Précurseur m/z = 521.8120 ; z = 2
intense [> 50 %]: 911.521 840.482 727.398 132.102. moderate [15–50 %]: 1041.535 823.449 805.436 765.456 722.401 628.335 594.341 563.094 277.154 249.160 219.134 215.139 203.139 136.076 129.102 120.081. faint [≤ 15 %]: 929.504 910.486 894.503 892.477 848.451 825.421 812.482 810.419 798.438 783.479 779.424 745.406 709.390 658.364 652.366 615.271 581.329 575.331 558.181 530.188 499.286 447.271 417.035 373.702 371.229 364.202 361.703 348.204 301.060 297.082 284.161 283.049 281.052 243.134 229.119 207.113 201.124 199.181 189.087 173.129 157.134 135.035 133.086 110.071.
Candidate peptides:
#1 KELQEVIAL | 99%
Mods: none
Chemical formula: C47H83N11O15
Monoisotopic mass: 1041.6070 Da
Error: +2.3 ppm
Bond coverage: 6 of 8
Protein match: Golgin subfamily A member 3 (GOLGA3, Q08378)
Neutral mass: 1041.609 Da
Residues the ladder does not order: K1-L3
Peak annotations: 132.102 (y1); 203.139 (y2); 364.202 (b6++); 371.229 (b3); 499.286 (b4); 628.335 (b5); 709.390 (b6-H2O); 727.398 (b6); 823.449 (b7-NH3); 840.482 (b7); 911.521 (b8)

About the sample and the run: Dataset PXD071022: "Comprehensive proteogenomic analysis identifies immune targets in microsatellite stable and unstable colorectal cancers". Origin (species): Homo sapiens. Conditions of this sample: material: primary tumor tissue (colon); clinical group: colorectal adenocarcinoma; extract: HLA class I peptides (W6/32 immunoprecipitation). Enzyme: none (no digestion step). Note that the instrument was Orbitrap Ascend.